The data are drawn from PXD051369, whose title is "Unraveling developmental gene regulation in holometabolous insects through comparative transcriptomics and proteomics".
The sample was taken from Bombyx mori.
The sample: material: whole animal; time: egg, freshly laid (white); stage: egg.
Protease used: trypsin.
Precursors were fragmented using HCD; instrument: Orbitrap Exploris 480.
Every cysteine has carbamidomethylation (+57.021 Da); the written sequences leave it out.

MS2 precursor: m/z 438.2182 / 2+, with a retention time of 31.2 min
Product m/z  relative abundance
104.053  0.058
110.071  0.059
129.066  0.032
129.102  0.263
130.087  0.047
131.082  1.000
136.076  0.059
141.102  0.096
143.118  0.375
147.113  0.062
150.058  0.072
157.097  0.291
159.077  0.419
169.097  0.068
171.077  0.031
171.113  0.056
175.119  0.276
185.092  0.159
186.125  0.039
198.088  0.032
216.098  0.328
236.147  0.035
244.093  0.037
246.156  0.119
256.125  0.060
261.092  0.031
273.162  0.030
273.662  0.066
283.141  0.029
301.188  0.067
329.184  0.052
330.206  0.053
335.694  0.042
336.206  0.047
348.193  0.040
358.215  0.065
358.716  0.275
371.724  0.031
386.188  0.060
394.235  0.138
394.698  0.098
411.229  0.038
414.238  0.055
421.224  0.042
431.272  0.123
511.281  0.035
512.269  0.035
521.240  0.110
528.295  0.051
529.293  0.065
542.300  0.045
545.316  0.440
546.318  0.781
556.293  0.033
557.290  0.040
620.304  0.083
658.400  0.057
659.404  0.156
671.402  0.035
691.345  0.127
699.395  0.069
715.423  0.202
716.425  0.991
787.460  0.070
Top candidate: SPAVKDQM
Certainty: 75%
Fragment matches: y1 = 150.058; y4 = 521.240; y5 = 620.304; y6 = 691.345; y7++ = 394.698; b2 = 185.092; b3 = 256.125; y2-NH3 = 261.092; y7-NH3++ = 386.188; a2 = 157.097; immonium M = 104.053